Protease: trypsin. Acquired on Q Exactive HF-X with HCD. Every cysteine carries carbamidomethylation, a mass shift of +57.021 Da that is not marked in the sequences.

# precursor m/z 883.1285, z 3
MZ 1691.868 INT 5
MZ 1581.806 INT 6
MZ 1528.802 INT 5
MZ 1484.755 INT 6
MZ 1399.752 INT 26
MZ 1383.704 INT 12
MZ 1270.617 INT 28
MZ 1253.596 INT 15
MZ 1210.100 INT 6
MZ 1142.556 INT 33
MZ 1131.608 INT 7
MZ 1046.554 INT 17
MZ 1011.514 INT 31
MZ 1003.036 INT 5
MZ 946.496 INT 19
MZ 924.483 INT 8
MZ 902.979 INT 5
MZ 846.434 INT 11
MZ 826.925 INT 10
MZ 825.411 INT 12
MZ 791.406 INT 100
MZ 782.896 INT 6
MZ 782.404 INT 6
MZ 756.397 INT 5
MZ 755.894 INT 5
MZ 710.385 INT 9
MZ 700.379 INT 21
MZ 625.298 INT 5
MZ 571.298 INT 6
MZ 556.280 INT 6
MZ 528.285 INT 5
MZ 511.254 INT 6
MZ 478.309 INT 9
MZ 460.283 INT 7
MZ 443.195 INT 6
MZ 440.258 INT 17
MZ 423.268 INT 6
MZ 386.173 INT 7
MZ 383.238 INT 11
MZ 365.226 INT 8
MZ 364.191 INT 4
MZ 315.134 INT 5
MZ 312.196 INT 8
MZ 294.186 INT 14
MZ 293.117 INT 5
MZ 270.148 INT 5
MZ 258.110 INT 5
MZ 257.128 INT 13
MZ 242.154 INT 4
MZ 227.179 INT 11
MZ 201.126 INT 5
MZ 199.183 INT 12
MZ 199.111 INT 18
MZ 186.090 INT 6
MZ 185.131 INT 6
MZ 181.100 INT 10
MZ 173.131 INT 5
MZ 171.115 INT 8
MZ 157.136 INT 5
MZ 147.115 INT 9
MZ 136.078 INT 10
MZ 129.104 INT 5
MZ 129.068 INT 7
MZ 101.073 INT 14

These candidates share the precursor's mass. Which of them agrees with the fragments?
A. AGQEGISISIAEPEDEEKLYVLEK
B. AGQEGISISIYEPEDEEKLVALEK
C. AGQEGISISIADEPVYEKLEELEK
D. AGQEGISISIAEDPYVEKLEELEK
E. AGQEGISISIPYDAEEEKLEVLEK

Choice B, AGQEGISISIYEPEDEEKLVALEK.

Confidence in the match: almost certain, 99%
Ion assignments:
147.12	y(1)
460.28	y(4)
1399.75	y(12)
700.38	y(12)²⁺
1528.80	y(13)
1691.87	y(14)
846.43	y(14)²⁺
902.98	y(15)²⁺
946.50	y(16)²⁺
1003.04	y(17)²⁺
1046.55	y(18)²⁺
1131.61	y(20)²⁺
129.07	b(2)
257.13	b(3)
386.17	b(4)
443.20	b(5)
556.28	b(6)
756.40	b(8)
129.10	y(1)-H2O
755.89	y(13)-H2O²⁺
625.30	b(7)-H2O
101.07	a(2)
528.29	a(6)
315.13	int. GQE
364.19	int. SIY
136.08	imm. Y
Further peaks fit a co-eluting peptide: IAPTIQMSVDTADYLK, charge 2, m/z 883.47; its peaks: b(2) 185.13, y(3) 423.27, y(6) 710.39, y(7) 825.41, y(8) 924.48, y(9) 1011.51, y(10) 1142.56, y(11) 1270.62, y(12) 1383.70, y(13) 1484.76, y(14) 1581.81